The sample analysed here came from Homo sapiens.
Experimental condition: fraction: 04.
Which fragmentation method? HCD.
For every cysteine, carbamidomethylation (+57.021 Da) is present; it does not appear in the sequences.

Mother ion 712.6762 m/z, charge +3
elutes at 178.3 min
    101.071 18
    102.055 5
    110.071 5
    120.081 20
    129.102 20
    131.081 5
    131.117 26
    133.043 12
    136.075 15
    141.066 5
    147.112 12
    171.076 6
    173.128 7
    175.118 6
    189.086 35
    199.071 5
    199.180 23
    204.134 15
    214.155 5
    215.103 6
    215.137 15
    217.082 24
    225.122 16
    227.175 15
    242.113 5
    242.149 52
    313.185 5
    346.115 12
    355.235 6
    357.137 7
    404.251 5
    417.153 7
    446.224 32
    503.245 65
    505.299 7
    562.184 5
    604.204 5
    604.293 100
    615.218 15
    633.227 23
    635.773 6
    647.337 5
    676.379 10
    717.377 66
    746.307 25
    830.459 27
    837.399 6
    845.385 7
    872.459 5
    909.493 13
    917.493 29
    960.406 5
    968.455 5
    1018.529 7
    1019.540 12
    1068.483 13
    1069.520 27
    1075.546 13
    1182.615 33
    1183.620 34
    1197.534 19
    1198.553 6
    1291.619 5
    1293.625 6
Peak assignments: 147.112 y1, 446.224 y4, 503.245 y5, 604.293 y6, 717.377 y7, 830.459 y8, 917.493 y9, 1018.529 y10, 1075.546 y11, 1291.619 y13, 217.082 b2, 562.184 b5, 633.227 b6, 746.307 b7, 845.385 b8, 960.406 b9, 129.102 y1-H2O, 215.103 y4-NH3++, 199.071 b2-H2O, 615.218 b6-H2O, 189.086 a2, 199.180 int LI-CO, 215.137 int IT, 227.175 int LI, 242.113 int GPS, 313.185 int QAI, 346.115 int GCQ, 357.137 int GPSD, 417.153 int GCQA, 101.071 Imm-Q, 102.055 Imm-E, 133.043 Imm-C(cam)
Proposed sequence: SEGCQAIVDTGTSLITGPSDK (confidence 99%)
PTMs: only the fixed ones
Formula: C87H146N24O36S
Theoretical neutral mass: 2135.0052 Da
Protein match: Cathepsin E (CTSE, P14091)
Residues: 273-293
Residues whose order the peaks leave open: S1-E2, G3-Q5, P18-D20